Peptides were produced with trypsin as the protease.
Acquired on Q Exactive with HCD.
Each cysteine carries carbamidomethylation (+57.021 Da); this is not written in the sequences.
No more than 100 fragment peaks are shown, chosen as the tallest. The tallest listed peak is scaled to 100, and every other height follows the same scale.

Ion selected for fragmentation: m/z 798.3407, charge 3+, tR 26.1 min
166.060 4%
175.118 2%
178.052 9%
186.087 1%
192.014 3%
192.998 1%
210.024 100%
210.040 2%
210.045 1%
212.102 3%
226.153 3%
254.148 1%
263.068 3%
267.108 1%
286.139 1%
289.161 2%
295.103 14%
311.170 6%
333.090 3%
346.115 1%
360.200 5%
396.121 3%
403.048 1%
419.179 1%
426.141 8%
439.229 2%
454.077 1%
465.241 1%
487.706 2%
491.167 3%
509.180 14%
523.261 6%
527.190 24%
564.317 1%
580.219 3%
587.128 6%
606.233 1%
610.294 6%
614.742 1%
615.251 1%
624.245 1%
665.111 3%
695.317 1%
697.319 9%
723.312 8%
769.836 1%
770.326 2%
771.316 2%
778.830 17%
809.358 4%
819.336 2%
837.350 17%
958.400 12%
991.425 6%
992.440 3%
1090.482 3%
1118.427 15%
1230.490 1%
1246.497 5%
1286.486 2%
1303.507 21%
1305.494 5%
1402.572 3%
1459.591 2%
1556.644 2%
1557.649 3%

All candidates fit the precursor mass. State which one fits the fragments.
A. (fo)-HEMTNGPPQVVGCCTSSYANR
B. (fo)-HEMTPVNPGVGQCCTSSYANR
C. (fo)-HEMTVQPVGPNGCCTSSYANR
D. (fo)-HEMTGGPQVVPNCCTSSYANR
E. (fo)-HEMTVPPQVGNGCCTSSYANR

Candidate B: (fo)-HEMTPVNPGVGQCCTSSYANR.

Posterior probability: 85%
Marked peaks: 175.118 is y1 +R, 289.161 is y2 +N, 360.200 is y3 +A, 523.261 is y4 +Y, 610.294 is y5 +S, 697.319 is y6 +S, 958.400 is y8 +CT, 1118.427 is y9 +C, 1246.497 is y10 +Q, 1303.507 is y11 +G, 1402.572 is y12 +V, 1459.591 is y13 +G, 1556.644 is y14 +P, 778.830 is y14++, 166.060 is b1 +(fo)-H, 295.103 is b2 +E, 426.141 is b3 +M, 527.190 is b4 +T, 624.245 is b5 +P, 723.312 is b6 +V, 837.350 is b7 +N, 419.179 is b7++, 991.425 is b9 +PG, 1090.482 is b10 +V, 614.742 is y10-H2O++, 1286.486 is y11-NH3, 769.836 is y14-H2O++, 770.326 is y14-NH3++, 509.180 is b4-H2O, 606.233 is b5-H2O, 819.336 is b7-H2O, 487.706 is b9-NH3++, 267.108 is a2, 695.317 is a6, 809.358 is a7, 186.087 is int(GQ), 212.102 is int(NP), 254.148 is int(PGV), 311.170 is int(PVN), 346.115 is int(GQC), 439.229 is int(PGVGQ), 465.241 is int(PVNPG), 1557.649 is y14 M+1